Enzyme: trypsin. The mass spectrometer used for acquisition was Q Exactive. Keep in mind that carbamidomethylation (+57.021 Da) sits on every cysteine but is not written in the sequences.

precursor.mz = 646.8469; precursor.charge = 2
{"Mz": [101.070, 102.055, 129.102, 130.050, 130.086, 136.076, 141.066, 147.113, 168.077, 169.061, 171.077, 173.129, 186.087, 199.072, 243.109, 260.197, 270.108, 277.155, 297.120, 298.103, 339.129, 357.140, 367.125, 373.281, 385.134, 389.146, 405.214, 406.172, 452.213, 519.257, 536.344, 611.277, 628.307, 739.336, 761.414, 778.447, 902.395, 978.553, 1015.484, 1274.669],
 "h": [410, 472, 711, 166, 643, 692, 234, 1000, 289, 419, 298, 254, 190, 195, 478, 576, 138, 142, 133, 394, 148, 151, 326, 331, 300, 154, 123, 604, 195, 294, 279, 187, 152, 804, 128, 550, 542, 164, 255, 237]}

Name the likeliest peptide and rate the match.
QGESLNQYLIK
Conf.: high, 99%

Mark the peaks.
a1: 101.070
imm. E: 102.055
y1-H2O: 129.102
y1-NH3: 130.086
imm. Y: 136.076
y1: 147.113
b2-H2O: 168.077
b2-NH3: 169.061
b2: 186.087
int(NQ): 243.109
y2: 260.197
int(YL): 277.155
b3-H2O: 297.120
b3-NH3: 298.103
y3: 373.281
b4-NH3: 385.134
int(QYL): 405.214
int(NQY): 406.172
int(LNQY): 519.257
y4: 536.344
b6-H2O: 611.277
b7-H2O: 739.336
y6-NH3: 761.414
y6: 778.447
b8-H2O: 902.395
y8: 978.553
b9-H2O: 1015.484